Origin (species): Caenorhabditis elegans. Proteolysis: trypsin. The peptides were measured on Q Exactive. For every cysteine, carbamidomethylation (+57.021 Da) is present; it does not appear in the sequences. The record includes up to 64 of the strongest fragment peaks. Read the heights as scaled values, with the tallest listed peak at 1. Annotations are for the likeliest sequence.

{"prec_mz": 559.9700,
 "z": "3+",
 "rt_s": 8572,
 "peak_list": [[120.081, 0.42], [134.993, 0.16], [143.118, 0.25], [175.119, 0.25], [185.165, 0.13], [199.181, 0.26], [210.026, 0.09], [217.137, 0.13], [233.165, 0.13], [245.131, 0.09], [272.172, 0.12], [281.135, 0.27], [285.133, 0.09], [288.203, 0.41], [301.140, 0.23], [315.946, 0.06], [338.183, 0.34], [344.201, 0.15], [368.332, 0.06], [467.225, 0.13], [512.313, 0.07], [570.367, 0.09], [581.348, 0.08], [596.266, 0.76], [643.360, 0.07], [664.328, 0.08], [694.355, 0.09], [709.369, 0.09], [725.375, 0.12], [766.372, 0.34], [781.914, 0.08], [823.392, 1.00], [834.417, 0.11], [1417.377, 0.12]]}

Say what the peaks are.
175.12 y1 +R, 338.18 y2 +Y, 467.23 y3 +E, 596.27 y4 +E, 766.37 y6 +GI, 823.39 y7 +G, 245.13 b2 +MI, 344.20 b3 +V, 570.37 b5 +LL, 217.14 a2

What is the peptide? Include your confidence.
MIVLLGEVGGIEEYR, 99%

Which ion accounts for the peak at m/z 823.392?
m/z 823.392 is identified as y7, representing the last 7 residues (GGIEEYR), charge 1+.